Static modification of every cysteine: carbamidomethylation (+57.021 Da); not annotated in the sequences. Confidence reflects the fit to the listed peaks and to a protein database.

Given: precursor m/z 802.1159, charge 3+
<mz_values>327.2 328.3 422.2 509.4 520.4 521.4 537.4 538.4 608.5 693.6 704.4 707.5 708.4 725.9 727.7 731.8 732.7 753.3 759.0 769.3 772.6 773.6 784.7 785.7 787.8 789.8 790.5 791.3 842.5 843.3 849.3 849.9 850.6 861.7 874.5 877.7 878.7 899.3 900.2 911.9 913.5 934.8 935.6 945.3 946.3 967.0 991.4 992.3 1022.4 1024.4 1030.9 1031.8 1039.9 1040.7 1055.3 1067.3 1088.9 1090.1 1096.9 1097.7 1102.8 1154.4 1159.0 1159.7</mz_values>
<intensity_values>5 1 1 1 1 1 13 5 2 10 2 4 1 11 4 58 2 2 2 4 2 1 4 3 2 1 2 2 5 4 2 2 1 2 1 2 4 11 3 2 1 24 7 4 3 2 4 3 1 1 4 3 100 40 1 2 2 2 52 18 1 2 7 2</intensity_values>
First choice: VLNPLAIDDYKWDQLVVFKK, probability 0.99
Molecular formula: C115H178N26O30
Calculated monoisotopic mass: 2403.3202 Da
Mass error: +2.3 ppm
Intensity explained: 63%
Cleavages seen: 9 of 19
Observed mass: 2403.326 Da
Order not fixed by the main ion series: Y10-D13, Q14-K20
Ions assigned:
* 861.7 = y7
* 727.7 = y11^2
* 842.5 = y13^2
* 899.3 = y14^2
* 934.8 = y15^2
* 991.4 = y16^2
* 1039.9 = y17^2
* 693.6 = y17^3
* 1096.9 = y18^2
* 731.8 = y18^3
* 769.3 = y19^3
* 327.2 = b3
* 537.4 = b5
* 538.4 = b5 M+1

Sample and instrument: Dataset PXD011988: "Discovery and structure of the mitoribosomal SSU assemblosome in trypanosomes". Origin (species): Trypanosoma brucei brucei TREU927. The peptides come from proteins digested with trypsin. Acquired on LTQ Orbitrap Elite. Fragments were measured at unit resolution, so match them within 0.5 m/z.